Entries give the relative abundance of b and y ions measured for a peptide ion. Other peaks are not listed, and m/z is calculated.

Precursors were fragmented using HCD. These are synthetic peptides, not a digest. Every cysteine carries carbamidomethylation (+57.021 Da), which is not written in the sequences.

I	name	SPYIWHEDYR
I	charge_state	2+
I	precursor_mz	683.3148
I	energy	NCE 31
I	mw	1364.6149
175.12 ... 0.089 (y1);
185.09 ... 0.310 (b2);
338.18 ... 1.000 (y2);
348.16 ... 0.532 (b3);
360.16 ... 0.069 (y5²⁺);
453.20 ... 0.145 (y6²⁺);
453.21 ... 0.145 (y3);
461.24 ... 0.061 (b4);
509.74 ... 0.040 (y7²⁺);
582.25 ... 0.127 (y4);
591.27 ... 0.050 (y8²⁺);
639.80 ... 0.106 (y9²⁺);
647.32 ... 0.038 (b5);
719.31 ... 0.480 (y5);
784.38 ... 0.029 (b6);
905.39 ... 0.813 (y6);
913.42 ... 0.014 (b7);
1018.47 ... 0.287 (y7);
1028.45 ... 0.066 (b8);
1181.54 ... 0.234 (y8);
1278.59 ... 0.010 (y9)

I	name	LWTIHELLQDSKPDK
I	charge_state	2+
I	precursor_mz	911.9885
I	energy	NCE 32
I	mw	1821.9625
147.11 ... 0.184 (y1);
262.14 ... 0.120 (y2);
300.17 ... 0.345 (b2);
359.19 ... 1.000 (y3);
401.22 ... 0.326 (b3);
574.32 ... 0.318 (y5);
651.36 ... 0.125 (b5);
655.34 ... 0.290 (y11²⁺);
689.35 ... 0.162 (y6);
711.88 ... 0.103 (y12²⁺);
762.41 ... 0.315 (y13²⁺);
780.40 ... 0.228 (b6);
781.42 ... 0.111 (b13²⁺);
817.41 ... 0.081 (y7);
838.94 ... 0.088 (b14²⁺);
855.45 ... 0.167 (y14²⁺);
893.49 ... 0.203 (b7);
930.49 ... 0.138 (y8);
1006.57 ... 0.139 (b8);
1043.57 ... 0.205 (y9);
1172.62 ... 0.284 (y10);
1249.66 ... 0.126 (b10);
1309.67 ... 0.324 (y11);
1464.78 ... 0.156 (b12)

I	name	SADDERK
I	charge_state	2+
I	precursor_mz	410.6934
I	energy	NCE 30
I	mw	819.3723
147.11 ... 0.381 (y1);
159.08 ... 0.590 (b2);
274.15 ... 0.122 (y4²⁺);
331.66 ... 0.368 (y5²⁺);
367.18 ... 0.185 (y6²⁺);
432.26 ... 0.377 (y3);
547.28 ... 0.333 (y4);
662.31 ... 1.000 (y5)

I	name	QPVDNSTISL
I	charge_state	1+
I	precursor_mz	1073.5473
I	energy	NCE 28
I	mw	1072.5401
325.19 ... 0.880 (b3);
641.29 ... 0.589 (b6);
742.34 ... 0.958 (b7);
855.42 ... 0.900 (b8);
942.45 ... 1.000 (b9)

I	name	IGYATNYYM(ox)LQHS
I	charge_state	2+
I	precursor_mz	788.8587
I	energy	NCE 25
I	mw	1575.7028
171.11 ... 0.151 (b2);
243.11 ... 0.445 (y2);
334.18 ... 0.823 (b3);
371.17 ... 0.174 (y3);
405.21 ... 0.306 (b4);
479.21 ... 0.009 (y7²⁺);
484.25 ... 0.323 (y4);
506.26 ... 0.117 (b5);
536.23 ... 0.029 (y8²⁺);
586.76 ... 0.136 (y9²⁺);
620.30 ... 0.110 (b6);
622.27 ... 0.089 (y10²⁺);
631.29 ... 0.429 (y5);
703.81 ... 0.242 (y11²⁺);
732.32 ... 0.129 (y12²⁺);
736.34 ... 0.085 (b12²⁺);
783.37 ... 0.116 (b7);
794.35 ... 1.000 (y6);
946.43 ... 0.034 (b8);
957.41 ... 0.571 (y7);
1071.46 ... 0.646 (y8);
1093.47 ... 0.034 (b9);
1172.50 ... 0.789 (y9);
1206.55 ... 0.024 (b10);
1243.54 ... 0.457 (y10);
1334.61 ... 0.034 (b11);
1406.60 ... 0.051 (y11);
1463.63 ... 0.107 (y12)

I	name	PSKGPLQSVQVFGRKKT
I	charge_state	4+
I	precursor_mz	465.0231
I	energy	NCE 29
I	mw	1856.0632
120.07 ... 0.145 (y1);
157.10 ... 0.070 (b3²⁺);
185.09 ... 0.061 (b2);
234.13 ... 0.058 (b5²⁺);
248.16 ... 0.088 (y2);
290.68 ... 0.227 (b6²⁺);
313.19 ... 0.076 (b3);
354.71 ... 0.093 (b7²⁺);
354.89 ... 0.018 (y9³⁺);
368.73 ... 0.094 (y6²⁺);
370.21 ... 0.072 (b4);
376.26 ... 0.027 (y3);
398.22 ... 0.101 (b8²⁺);
418.26 ... 0.103 (y7²⁺);
447.76 ... 0.110 (b9²⁺);
482.29 ... 0.249 (y8²⁺);
511.79 ... 0.115 (b10²⁺);
515.64 ... 0.028 (y14³⁺);
531.82 ... 0.177 (y9²⁺);
537.31 ... 0.024 (b15³⁺);
558.33 ... 0.121 (y15³⁺);
561.32 ... 0.040 (b11²⁺);
575.34 ... 1.000 (y10²⁺);
580.01 ... 0.062 (b16³⁺);
580.35 ... 0.267 (b6);
587.34 ... 0.589 (y16³⁺);
589.38 ... 0.292 (y5);
639.37 ... 0.437 (y11²⁺);
695.91 ... 0.057 (y12²⁺);
708.40 ... 0.055 (b7);
736.45 ... 0.474 (y6);
744.44 ... 0.088 (y13²⁺);
772.95 ... 0.396 (y14²⁺);
795.44 ... 0.041 (b8);
835.51 ... 0.222 (y7);
894.50 ... 0.026 (b9);
963.57 ... 0.109 (y8)

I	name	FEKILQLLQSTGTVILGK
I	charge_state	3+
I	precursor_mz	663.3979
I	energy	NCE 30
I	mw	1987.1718
147.11 ... 0.144 (y1);
204.13 ... 0.231 (y2);
277.12 ... 0.116 (b2);
317.22 ... 0.234 (y3);
380.22 ... 0.218 (b6²⁺);
405.21 ... 0.086 (b3);
430.30 ... 0.202 (y4);
436.77 ... 0.350 (b7²⁺);
518.30 ... 0.181 (b4);
529.37 ... 0.101 (y5);
630.42 ... 0.084 (y6);
631.38 ... 0.179 (b5);
687.44 ... 0.468 (y7);
759.44 ... 0.599 (b6);
788.49 ... 0.365 (y8);
856.54 ... 0.072 (y16²⁺);
872.52 ... 0.851 (b7);
875.52 ... 1.000 (y9);
985.61 ... 0.327 (b8);
1003.58 ... 0.604 (y10);
1116.66 ... 0.079 (y11)

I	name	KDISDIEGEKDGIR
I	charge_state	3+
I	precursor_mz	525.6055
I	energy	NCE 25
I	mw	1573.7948
175.12 ... 0.147 (y1);
244.13 ... 0.036 (b2);
345.22 ... 0.173 (y3);
357.21 ... 0.036 (b3);
387.71 ... 0.241 (y7²⁺);
452.23 ... 0.071 (y8²⁺);
460.25 ... 0.143 (y4);
508.77 ... 0.287 (y9²⁺);
559.27 ... 0.121 (b5);
588.35 ... 0.055 (y5);
609.80 ... 0.264 (y11²⁺);
615.80 ... 0.128 (b11²⁺);
666.34 ... 0.428 (y12²⁺);
723.86 ... 1.000 (y13²⁺);
774.41 ... 0.093 (y7);
801.40 ... 0.063 (b7);
903.45 ... 0.059 (y8);
987.46 ... 0.054 (b9)